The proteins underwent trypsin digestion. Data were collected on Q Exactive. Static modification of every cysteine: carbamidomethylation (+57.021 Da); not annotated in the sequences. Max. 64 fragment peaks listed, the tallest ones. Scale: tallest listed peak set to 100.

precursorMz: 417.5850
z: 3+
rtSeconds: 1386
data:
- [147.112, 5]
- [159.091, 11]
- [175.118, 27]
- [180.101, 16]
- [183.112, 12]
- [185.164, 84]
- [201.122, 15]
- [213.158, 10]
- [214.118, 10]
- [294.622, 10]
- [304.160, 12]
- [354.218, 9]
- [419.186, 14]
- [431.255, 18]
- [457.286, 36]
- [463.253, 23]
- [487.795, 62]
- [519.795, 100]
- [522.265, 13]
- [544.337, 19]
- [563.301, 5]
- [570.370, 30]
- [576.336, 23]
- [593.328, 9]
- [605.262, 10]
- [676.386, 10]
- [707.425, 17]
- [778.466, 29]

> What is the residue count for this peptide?
11 residues in total.

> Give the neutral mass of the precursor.
Result 1249.733 Da; calc: (m/z − 1.00728) × 3.

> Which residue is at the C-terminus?
K, lysine.

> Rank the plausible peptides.
VILM[Oxidation]AHLGRPK - almost certain

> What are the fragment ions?
147.112 y1 | 457.286 y4 | 570.370 y5 | 707.425 y6 | 354.218 y6++ | 778.466 y7 | 463.253 y8++ | 519.795 y9++ | 576.336 y10++ | 213.158 b2 | 431.255 y8-CH4SO++ | 487.795 y9-CH4SO++ | 544.337 y10-CH4SO++ | 185.164 a2

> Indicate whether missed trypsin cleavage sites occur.
It has none.

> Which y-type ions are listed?
y1, y4, y5, y6, y7, y8, y9 and y10.

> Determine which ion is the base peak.
The peak at m/z 519.795 comes from y9++, that is, the last 9 residues (LMAHLGRPK), charge 2+.

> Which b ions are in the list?
b2.